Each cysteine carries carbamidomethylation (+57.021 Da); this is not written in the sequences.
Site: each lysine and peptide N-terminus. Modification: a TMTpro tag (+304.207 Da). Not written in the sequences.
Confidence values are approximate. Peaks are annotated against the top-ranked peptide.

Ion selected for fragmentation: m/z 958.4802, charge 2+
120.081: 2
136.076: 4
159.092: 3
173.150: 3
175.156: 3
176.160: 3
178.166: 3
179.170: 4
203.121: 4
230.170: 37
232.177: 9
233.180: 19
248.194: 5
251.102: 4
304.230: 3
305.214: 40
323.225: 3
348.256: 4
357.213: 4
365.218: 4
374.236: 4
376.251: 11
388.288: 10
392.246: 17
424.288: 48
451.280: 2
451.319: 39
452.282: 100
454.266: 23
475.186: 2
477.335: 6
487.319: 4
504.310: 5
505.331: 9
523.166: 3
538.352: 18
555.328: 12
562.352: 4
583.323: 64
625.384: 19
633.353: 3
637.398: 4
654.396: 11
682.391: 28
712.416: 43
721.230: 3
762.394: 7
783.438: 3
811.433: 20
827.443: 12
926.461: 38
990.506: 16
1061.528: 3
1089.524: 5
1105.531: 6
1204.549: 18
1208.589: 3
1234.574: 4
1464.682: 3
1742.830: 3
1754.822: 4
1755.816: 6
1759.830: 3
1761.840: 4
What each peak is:
ion	m/z
y1	451.319
y2	538.352
y3	625.384
y4	712.416
y5	827.443
y6	990.506
y7	1105.531
y8	1234.574
y10	1464.682
b1	452.282
b2	583.323
b3	682.391
b4	811.433
b5	926.461
b6	1089.524
b7	1204.549
a1	424.288
a2	555.328
a3	654.396
a4	783.438
a6	1061.528
int(MVED)	475.186
int(EDYD)	523.166
Imm-F	120.081
Imm-Y	136.076
cleaved tag	305.214
Call: FMVEDYDSSSK
How sure: 0.99
Mods: only the fixed ones | Elemental formula: C72[13C]14H132N14[15N]4O28S | Calculated mass: 1914.9530 Da | Mass error: -3.7 ppm | Matched intensity: 69% | Residues the ladder does not order: none

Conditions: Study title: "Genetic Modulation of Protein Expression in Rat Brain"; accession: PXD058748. The biological material was derived from Rattus norvegicus. Conditions of this sample: material: whole brain. The proteins were cleaved with trypsin. Acquisition details: instrument Orbitrap Fusion, fragmentation HCD.